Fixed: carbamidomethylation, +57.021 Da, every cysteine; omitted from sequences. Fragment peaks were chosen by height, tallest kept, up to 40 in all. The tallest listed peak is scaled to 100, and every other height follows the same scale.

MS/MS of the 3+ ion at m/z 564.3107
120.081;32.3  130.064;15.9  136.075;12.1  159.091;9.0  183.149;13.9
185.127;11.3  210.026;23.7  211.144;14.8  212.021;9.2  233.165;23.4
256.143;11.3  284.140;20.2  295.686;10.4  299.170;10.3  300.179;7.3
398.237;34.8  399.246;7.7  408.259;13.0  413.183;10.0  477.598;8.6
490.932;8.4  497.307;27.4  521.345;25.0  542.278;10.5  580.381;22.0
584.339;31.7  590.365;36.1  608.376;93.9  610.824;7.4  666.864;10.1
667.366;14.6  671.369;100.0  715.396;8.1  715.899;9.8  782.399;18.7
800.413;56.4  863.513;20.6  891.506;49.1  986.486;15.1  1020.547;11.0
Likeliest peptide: R(+10)LQLSPWESSVVNR(+10) - 0.99
Modifications: a heavy SILAC label on R1 and a heavy SILAC label on R14
Calculated monoisotopic mass: 1689.9065 Da
Precursor mass error: +2.2 ppm
Matched intensity: 74%
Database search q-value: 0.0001
Taxon: Homo sapiens
Matched peaks: 159.091 immonium W, 185.127 y1, 256.143 int PW-28, 284.140 int PW, 295.686 b5-18^2, 299.170 y2, 398.237 y3, 408.259 b3, 413.183 int PWE, 497.307 y4, 521.345 b4, 542.278 y9^2, 580.381 a5, 584.339 y5, 590.365 b5-18, 608.376 b5, 671.369 y6, 782.399 y7-18, 800.413 y7, 863.513 a7, 891.506 b7, 986.486 y8, 1020.547 b8

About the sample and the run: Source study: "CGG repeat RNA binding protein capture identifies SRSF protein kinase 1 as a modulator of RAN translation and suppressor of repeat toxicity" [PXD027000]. Sample from Homo sapiens. Sample conditions: strain: HEK293T; material: cells; extract: FLAG pull-down of PP7-tagged RNA. Protein cleavage by trypsin. Precursors were fragmented using HCD; instrument: Orbitrap Fusion.